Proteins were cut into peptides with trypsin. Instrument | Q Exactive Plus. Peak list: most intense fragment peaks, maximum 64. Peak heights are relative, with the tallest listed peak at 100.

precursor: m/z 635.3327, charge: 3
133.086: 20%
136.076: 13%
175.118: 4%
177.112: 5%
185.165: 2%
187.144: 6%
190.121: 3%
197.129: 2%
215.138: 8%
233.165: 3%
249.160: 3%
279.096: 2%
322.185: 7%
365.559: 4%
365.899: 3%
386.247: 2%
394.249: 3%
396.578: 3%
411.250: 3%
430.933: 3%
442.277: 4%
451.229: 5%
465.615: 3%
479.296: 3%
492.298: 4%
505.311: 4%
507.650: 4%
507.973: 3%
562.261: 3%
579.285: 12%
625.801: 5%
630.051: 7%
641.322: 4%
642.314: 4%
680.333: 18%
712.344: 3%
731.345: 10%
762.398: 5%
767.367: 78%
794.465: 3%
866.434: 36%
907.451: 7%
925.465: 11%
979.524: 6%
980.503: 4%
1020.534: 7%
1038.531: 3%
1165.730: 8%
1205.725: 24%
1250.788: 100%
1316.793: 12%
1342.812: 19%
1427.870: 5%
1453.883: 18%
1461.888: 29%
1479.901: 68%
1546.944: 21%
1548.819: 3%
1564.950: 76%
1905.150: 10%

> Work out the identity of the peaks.
175.118 is y1 | 322.185 is y2 | 451.229 is y3 | 579.285 is y4 | 680.333 is y5 | 767.367 is y6 | 866.434 is y7 | 979.524 is y8 | 215.138 is b2 | 762.398 is b7 | 925.465 is b8 | 1038.531 is b9 | 562.261 is y4-NH3 | 197.129 is b2-H2O | 907.451 is b8-H2O | 1020.534 is b9-H2O | 187.144 is a2 | 136.076 is immonium Y

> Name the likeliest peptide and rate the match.
LTLGVYDYLVSTQEFR, 0.99